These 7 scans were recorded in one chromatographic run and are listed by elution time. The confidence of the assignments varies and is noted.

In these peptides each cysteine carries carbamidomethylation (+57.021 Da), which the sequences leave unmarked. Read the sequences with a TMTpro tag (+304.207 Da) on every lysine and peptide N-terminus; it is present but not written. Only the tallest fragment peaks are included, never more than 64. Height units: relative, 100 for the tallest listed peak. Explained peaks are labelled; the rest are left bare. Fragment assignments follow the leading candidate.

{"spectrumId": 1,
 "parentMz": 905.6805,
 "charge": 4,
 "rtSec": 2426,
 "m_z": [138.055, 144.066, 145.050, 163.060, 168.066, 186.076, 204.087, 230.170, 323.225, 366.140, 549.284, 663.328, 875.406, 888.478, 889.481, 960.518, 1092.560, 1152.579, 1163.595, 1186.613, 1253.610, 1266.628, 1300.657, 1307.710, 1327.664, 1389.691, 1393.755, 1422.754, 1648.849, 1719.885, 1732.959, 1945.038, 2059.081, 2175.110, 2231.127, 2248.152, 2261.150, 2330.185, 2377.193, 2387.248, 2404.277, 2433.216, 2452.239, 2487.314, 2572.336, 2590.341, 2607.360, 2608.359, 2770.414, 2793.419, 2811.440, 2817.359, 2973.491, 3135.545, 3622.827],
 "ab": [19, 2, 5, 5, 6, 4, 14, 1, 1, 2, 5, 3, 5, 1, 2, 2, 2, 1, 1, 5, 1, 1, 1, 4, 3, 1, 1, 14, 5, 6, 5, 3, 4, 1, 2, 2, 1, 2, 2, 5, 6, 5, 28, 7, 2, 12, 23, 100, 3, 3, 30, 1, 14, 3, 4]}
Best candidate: unidentified
Neutral mass: 3618.693 Da

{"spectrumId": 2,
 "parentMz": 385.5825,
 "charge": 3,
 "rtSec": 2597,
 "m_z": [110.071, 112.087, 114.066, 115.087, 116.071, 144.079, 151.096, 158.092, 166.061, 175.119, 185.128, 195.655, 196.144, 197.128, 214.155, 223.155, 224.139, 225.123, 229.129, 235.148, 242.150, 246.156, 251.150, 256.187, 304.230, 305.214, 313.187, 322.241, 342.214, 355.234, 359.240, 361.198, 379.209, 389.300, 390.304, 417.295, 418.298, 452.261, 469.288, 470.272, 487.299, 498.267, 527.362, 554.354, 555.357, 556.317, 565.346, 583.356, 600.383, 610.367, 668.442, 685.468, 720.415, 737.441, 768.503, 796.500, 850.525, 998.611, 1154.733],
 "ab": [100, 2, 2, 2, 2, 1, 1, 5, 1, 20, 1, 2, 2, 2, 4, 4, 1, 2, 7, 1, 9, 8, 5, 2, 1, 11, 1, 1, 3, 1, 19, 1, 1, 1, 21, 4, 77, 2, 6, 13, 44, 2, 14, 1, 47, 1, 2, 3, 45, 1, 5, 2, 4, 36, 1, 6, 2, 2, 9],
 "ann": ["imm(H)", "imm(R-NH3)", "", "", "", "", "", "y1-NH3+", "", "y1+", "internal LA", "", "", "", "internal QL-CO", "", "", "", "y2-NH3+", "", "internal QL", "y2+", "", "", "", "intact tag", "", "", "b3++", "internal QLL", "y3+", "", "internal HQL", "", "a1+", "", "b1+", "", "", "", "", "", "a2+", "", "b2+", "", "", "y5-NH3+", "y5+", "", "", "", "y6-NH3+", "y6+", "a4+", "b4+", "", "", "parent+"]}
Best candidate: IHQLLAR (good)
Backbone bonds with an ion: 6 of 6; Protein match: Condensin complex subunit 1 (Ncapd2, A6ILS7); Neutral mass: 1153.726 Da; Residues the ladder does not order: none

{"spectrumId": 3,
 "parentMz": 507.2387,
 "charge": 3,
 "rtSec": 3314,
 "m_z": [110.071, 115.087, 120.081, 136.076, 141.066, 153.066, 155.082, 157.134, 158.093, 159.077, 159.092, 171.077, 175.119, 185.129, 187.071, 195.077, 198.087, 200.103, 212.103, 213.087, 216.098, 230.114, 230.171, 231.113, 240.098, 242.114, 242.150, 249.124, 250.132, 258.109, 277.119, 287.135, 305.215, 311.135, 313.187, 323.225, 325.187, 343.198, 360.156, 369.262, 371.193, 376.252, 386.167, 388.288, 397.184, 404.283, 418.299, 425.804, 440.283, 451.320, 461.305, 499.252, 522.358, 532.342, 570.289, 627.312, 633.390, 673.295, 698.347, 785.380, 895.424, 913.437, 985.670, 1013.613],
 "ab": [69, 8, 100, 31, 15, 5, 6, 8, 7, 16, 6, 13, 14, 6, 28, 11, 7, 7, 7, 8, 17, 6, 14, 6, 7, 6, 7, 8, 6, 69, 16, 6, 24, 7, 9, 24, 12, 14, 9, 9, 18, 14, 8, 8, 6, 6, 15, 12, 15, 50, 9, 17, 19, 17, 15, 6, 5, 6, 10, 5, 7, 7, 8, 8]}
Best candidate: no confident match
Neutral mass: 1518.694 Da

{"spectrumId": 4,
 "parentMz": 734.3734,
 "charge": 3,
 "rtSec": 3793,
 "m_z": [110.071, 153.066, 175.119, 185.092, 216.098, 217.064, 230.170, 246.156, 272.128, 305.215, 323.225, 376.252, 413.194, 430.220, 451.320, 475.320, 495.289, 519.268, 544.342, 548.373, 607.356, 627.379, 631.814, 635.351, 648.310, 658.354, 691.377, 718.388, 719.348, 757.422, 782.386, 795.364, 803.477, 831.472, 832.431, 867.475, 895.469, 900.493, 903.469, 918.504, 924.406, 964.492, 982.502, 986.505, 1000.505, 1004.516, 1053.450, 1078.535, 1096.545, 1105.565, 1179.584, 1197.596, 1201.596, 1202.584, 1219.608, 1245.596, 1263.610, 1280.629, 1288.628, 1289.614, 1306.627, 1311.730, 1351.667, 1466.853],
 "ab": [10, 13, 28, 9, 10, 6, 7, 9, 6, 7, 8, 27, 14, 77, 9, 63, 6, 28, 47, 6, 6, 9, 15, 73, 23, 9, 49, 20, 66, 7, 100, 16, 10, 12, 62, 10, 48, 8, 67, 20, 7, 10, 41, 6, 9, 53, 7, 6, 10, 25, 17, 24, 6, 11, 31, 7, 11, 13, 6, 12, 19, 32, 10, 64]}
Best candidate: no reliable match
Neutral mass: 2200.098 Da

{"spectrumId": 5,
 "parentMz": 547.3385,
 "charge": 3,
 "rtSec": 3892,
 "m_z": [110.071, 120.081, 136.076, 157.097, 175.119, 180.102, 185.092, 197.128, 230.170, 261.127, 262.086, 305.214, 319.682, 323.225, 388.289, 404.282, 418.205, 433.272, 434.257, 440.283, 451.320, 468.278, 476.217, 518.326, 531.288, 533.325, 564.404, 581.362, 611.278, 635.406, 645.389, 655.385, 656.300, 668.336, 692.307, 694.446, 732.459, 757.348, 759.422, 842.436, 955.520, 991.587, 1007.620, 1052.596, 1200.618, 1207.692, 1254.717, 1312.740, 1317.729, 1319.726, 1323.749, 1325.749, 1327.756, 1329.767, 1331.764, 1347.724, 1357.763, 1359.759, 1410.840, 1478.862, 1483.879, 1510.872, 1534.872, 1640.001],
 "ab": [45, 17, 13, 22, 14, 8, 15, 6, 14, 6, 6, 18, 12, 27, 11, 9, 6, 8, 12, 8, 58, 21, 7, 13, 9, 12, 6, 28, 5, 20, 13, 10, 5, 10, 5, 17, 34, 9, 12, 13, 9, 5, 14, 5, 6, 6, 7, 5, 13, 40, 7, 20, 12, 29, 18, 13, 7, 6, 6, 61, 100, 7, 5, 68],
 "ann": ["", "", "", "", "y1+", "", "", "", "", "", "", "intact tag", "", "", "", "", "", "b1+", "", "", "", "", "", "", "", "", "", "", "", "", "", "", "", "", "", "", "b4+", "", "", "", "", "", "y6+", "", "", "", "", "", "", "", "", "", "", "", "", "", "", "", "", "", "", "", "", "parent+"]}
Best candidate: QSLVDKVSR (speculative)
Neutral mass: 1638.994 Da

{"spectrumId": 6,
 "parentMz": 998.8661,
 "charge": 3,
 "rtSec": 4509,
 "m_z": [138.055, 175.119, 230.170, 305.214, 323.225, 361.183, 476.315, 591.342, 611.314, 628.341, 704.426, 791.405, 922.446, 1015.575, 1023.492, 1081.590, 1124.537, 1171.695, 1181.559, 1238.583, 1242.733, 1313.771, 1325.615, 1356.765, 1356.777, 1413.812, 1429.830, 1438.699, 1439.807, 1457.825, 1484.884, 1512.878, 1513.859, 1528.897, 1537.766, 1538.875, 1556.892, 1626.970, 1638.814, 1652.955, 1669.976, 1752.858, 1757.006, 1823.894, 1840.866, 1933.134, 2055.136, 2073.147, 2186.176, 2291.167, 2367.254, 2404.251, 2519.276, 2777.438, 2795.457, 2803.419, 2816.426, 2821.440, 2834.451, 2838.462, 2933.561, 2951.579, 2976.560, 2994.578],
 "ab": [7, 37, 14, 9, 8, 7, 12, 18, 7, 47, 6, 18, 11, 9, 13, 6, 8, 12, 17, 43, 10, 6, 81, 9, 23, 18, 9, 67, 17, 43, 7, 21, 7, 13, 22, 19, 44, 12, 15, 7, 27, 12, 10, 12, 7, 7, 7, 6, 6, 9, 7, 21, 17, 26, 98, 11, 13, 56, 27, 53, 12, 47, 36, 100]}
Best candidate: no confident match
Neutral mass: 2993.576 Da

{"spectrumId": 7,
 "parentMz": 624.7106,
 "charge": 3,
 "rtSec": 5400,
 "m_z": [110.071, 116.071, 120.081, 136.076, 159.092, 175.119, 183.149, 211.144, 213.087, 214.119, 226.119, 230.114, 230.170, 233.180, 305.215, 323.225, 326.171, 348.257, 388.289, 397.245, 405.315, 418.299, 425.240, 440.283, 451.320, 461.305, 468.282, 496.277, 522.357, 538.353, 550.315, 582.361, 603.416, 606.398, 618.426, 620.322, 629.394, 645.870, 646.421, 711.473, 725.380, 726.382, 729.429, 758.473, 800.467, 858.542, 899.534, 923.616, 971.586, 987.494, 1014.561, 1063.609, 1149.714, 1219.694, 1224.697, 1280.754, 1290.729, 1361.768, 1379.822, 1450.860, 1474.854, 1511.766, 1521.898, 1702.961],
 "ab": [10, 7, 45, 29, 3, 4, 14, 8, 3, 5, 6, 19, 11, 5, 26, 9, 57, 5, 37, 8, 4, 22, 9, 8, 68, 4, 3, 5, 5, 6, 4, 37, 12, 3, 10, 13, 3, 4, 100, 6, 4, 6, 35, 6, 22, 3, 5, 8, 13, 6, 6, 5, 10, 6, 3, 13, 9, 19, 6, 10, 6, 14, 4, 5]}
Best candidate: not identified
Neutral mass: 1871.110 Da

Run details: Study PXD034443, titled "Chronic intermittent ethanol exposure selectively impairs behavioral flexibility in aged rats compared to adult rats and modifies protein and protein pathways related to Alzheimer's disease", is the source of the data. The origin of the sample is Rattus norvegicus. Experimental condition: material: hippocampus; time: young adult (8 weeks old at start); tmt mix: ethanol gavage and water gavage rats; fraction: 13. Peptides were generated by digestion with trypsin. Acquired on Q Exactive HF.